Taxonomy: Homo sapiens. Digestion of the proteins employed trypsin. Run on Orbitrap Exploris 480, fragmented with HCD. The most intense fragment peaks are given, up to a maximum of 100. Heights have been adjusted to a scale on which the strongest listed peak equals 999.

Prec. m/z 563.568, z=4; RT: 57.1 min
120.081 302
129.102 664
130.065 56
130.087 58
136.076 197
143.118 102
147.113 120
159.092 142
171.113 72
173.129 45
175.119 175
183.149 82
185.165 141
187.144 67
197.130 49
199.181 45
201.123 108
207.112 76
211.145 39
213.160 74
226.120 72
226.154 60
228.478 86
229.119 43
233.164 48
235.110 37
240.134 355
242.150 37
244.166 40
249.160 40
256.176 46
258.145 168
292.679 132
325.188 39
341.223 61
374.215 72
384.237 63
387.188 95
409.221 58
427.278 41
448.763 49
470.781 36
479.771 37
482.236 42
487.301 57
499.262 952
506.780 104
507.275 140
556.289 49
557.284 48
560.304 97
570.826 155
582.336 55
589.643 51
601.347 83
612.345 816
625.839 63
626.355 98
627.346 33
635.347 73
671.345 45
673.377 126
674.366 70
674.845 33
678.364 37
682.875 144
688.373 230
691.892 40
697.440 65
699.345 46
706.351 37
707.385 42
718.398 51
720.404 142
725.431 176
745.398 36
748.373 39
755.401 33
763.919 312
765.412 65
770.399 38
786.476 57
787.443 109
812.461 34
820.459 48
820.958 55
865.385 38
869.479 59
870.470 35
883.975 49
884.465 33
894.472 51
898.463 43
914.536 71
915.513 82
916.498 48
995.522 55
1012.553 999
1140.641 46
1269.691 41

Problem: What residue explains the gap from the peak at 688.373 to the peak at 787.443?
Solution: Subtraction gives 99.070, which matches the residue mass of valine (V) (99.068).

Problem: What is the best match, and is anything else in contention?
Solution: RVQDILSGIEKPQVSNIQAR, 99%

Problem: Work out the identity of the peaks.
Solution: [(120.081, "b_2-NH3++"), (143.118, "int GI-CO"), (171.113, "int GI"), (173.129, "int LS-CO"), (175.119, "y_1"), (201.123, "int LS"), (226.120, "int PQ"), (226.154, "int KP"), (229.119, "int DI"), (240.134, "int EK-H2O"), (242.150, "int IQ"), (256.176, "b_2"), (258.145, "int EK"), (325.188, "int PQV"), (374.215, "y_3"), (384.237, "b_3"), (387.188, "int SGIE"), (482.236, "b_4-NH3"), (487.301, "y_4"), (499.262, "b_4"), (506.780, "y_9++"), (570.826, "y_10++"), (601.347, "y_5"), (612.345, "b_5"), (635.347, "y_11++"), (671.345, "y_6-NH3"), (688.373, "y_6"), (691.892, "y_12++"), (697.440, "a_6"), (720.404, "y_13++"), (725.431, "b_6"), (755.401, "y_14-NH3++"), (763.919, "y_14++"), (787.443, "y_7"), (812.461, "b_7"), (820.459, "y_15++"), (820.958, "y_15++ isotope"), (869.479, "b_8"), (995.522, "y_9-NH3"), (1012.553, "y_9"), (1140.641, "y_10"), (1269.691, "y_11")]

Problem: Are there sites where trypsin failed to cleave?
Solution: 1 found, after R1.